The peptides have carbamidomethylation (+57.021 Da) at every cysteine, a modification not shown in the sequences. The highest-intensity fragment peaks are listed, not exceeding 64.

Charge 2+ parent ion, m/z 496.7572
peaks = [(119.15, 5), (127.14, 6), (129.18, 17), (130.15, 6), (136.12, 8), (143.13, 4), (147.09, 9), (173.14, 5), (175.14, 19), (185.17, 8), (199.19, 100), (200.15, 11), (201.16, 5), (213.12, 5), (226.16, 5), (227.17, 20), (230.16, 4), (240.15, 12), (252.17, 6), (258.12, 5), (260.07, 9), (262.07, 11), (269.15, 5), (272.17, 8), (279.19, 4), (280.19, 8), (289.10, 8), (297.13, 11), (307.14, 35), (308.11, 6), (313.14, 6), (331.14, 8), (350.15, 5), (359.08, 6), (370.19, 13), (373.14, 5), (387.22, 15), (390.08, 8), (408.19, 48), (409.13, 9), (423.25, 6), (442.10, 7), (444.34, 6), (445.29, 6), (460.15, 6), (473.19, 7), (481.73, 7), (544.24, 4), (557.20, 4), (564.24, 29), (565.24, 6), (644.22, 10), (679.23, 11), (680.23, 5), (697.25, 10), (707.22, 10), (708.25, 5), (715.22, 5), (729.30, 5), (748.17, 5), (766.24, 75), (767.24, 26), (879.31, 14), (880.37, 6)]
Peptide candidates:
#1 IISDGVTCK (0.99)
Modified residues: only the fixed ones
Molecular formula: C41H73N11O15S
Calculated mass: 991.5008 Da
Precursor error: -1.0 ppm
Matched intensity: 55%
Cleavages seen: 7 of 8
Assigned peaks: 199.19 is a2, 766.24 is y7, 408.19 is y3, 307.14 is y2, 564.24 is y5, 767.24 is y7 isotope, 227.17 is b2, 879.31 is y8, 679.23 is y6, 297.13 is b3-NH3, 409.13 is y3 isotope, 147.09 is y1, 390.08 is y3-H2O, 289.10 is y2-H2O, 565.24 is y5 isotope, 880.37 is y8 isotope, 680.23 is y6 isotope

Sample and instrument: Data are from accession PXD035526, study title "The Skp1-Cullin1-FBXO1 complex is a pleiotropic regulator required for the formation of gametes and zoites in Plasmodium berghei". This sample is of Plasmodium berghei anka origin. Sample conditions: strain: ANKA; extract: anti-HA co-immunoprecipitation. Fragments were measured at unit resolution, so match them within 0.5 m/z.